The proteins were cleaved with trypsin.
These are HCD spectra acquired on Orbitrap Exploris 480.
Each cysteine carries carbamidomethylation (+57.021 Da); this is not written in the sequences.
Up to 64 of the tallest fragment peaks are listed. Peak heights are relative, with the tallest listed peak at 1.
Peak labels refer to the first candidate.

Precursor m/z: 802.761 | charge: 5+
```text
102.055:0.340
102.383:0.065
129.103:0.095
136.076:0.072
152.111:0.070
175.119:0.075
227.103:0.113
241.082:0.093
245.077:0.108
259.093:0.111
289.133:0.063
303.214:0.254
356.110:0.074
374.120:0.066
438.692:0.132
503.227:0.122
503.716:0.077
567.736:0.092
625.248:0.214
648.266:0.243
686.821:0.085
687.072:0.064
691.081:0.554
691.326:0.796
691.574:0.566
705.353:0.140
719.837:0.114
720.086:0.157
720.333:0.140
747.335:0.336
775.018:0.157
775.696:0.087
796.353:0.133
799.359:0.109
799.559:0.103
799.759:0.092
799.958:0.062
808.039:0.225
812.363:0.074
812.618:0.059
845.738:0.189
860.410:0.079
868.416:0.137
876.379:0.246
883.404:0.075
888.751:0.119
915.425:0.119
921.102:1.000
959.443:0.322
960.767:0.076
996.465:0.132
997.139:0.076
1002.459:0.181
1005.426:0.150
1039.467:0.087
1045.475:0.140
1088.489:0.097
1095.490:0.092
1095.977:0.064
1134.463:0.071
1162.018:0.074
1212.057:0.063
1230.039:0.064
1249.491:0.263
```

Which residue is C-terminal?
Residue: arginine (R).

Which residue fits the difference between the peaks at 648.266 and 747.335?
Gap: 99.069 | Match: valine (V) | Residue mass: 99.068

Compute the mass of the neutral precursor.
Result 4008.769 Da; calc: (m/z − 1.00728) × 5.

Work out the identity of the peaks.
175.119 = y1 | 303.214 = y2 | 152.111 = y2^2 | 705.353 = y6 | 868.416 = y7 | 1162.018 = y18^2 | 775.018 = y18^3 | 808.039 = y19^3 | 845.738 = y20^3 | 888.751 = y21^3 | 921.102 = y22^3 | 959.443 = y23^3 | 1002.459 = y24^3 | 1045.475 = y25^3 | 1088.489 = y26^3 | 289.133 = b2 | 648.266 = b5 | 747.335 = b6 | 876.379 = b7 | 438.692 = b7^2 | 1005.426 = b8 | 1134.463 = b9 | 567.736 = b9^2 | 1249.491 = b10 | 625.248 = b10^2 | 799.359 = prec-NH3^5 | 227.103 = internal PE | 241.082 = internal EE-H2O | 245.077 = internal ED | 259.093 = internal EE | 356.110 = internal EED-H2O | 374.120 = internal EED | 102.055 = immonium E | 136.076 = immonium Y | 799.559 = prec-NH3^5+i | 799.759 = prec-NH3^5+2i | 799.958 = prec-NH3^5+3i

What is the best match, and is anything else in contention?
CKETEVEEEDPELVTCKHQCQQQQQYTEGDKR
Reliability: near certain, 99%

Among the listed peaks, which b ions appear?
b2, b5, b6, b7, b8, b9 and b10.

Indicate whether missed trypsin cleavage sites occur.
The enzyme failed to cut after K2, K17 and K31, giving a count of 3.

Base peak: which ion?
What appears at m/z 921.102 is y22^3, namely the last 22 residues (PELVTCKHQCQQQQQYTEGDKR), charge 3+.